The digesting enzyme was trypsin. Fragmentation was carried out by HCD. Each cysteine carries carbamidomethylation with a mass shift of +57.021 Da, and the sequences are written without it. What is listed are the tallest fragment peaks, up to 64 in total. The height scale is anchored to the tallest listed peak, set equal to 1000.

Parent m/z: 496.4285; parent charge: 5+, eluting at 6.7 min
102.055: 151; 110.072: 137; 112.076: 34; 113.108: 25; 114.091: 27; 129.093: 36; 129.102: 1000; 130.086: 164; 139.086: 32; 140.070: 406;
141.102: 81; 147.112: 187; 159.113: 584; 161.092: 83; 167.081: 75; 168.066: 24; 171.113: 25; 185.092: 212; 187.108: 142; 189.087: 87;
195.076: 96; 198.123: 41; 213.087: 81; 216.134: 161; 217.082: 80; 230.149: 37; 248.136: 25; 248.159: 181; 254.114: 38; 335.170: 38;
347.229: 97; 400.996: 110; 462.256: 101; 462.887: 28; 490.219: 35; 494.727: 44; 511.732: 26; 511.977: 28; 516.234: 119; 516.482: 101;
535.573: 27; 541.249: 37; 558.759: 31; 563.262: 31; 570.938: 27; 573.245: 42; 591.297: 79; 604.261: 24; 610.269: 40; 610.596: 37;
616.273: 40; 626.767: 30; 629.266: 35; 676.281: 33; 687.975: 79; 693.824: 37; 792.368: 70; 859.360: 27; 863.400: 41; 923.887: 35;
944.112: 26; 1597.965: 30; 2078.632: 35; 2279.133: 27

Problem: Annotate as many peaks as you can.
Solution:
- 147.112: y1 +K
- 248.159: y2 +T
- 347.229: y3 +V
- 462.256: y4 +D
- 591.297: y5 +E
- 792.368: y7 +SN
- 863.400: y8 +A
- 693.824: y12(2+)
- 462.887: y12(3+)
- 573.245: y15(3+) +DTD
- 923.887: y16(2+) +E
- 616.273: y16(3+)
- 687.975: y18(3+) +SK
- 129.102: y1-H2O
- 130.086: y1-NH3
- 230.149: y2-H2O
- 213.087: b2-H2O
- 859.360: b8-NH3
- 102.055: a1
- 110.072: imm. H

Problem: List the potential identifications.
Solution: ETSVSKEDTDHEEKASNEDVTK
Confidence in the match: secure, 99%
Lower-ranked matches: none

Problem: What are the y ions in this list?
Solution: y1, y2, y3, y4, y5, y7, y8, y12, y15, y16 and y18.

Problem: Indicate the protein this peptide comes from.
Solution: PC4 and SFRS1-interacting protein (PSIP1, O75475), residues 114 to 135.

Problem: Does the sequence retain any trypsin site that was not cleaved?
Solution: Count: 2. Location: after K6 and K14.

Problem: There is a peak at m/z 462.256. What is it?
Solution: The ion observed at m/z 462.256 is y4. It represents the last 4 residues (DVTK), charge 1+.